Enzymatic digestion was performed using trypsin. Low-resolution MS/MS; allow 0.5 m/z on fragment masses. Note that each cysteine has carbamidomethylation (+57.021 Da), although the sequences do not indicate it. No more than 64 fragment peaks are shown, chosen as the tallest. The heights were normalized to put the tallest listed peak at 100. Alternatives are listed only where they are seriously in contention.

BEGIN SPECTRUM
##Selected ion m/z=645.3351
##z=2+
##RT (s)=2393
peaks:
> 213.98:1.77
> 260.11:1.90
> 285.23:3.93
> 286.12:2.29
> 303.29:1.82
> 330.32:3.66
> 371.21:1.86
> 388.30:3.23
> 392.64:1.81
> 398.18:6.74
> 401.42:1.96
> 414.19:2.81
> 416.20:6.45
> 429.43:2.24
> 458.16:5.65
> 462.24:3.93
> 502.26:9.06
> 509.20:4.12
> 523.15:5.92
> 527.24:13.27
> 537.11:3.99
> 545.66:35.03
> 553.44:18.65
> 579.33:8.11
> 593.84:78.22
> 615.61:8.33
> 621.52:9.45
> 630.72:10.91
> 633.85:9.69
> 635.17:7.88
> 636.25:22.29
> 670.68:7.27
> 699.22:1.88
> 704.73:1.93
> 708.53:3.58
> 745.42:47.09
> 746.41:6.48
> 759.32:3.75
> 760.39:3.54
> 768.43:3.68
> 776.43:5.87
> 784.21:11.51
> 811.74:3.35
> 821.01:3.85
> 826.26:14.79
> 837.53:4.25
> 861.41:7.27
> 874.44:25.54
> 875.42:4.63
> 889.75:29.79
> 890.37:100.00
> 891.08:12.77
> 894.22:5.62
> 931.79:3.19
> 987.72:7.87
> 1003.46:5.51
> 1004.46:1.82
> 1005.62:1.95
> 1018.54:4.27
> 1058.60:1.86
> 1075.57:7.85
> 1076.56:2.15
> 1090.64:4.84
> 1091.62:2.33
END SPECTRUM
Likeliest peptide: QMREAEERLK
Confidence: tentative, 45%
Runners-up: SGSALEPSVESVK, doubtful, 20%; none of these, doubtful, 35%
The evidence is split between these peptides.
Fragment annotation, taking the likeliest candidate: {"y6 or b6": 745.42, "y4 or b4": 545.66, "b7 or y7": 874.44, "precursor-18^2": 636.25, "b4-18": 527.24, "b3-18": 398.18, "a3": 388.30}